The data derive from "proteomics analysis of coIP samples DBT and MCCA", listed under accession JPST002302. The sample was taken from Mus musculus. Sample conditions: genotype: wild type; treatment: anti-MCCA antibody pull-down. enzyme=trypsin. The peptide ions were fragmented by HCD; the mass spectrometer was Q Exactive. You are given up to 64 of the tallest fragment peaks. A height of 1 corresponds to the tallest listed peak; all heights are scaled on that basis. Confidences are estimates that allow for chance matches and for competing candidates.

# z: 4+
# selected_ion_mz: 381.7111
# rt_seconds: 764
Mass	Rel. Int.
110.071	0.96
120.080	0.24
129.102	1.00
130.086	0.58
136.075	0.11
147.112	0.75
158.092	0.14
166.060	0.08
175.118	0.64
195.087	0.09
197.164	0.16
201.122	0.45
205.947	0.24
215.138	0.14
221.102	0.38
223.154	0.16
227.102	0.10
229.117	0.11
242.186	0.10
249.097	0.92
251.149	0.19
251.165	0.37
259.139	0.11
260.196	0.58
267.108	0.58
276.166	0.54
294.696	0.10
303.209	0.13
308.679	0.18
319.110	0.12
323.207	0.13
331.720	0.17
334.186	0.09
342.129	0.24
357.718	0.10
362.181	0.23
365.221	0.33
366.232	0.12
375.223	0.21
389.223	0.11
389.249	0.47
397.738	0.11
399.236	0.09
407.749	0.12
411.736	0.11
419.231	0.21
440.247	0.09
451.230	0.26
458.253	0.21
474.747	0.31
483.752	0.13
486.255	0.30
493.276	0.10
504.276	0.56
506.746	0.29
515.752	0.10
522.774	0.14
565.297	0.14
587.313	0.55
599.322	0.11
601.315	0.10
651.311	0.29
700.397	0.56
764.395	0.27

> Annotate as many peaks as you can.
110.07 is Imm-H, 129.10 is y1-H2O+, 130.09 is y1-NH3+, 147.11 is y1+, 242.19 is b2+, 260.20 is y2+, 294.70 is b5-NH3++, 303.21 is b5++, 323.21 is b6-NH3++, 331.72 is b6++, 342.13 is internal PED, 375.22 is y3+, 411.74 is b7++, 486.26 is y4-H2O+, 601.32 is y5+

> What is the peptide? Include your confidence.
1) KLIIHGC[Carbamidomethyl]TPEDIK, high
Likely co-fragmented peptide: LEHIM[Oxidation]DLTR/3 at m/z 381.86, with 175.12 is y1+, 276.17 is y2+, 389.25 is y3+, 493.28 is b4+, 504.28 is y4+, 651.31 is y5+, 764.40 is y6+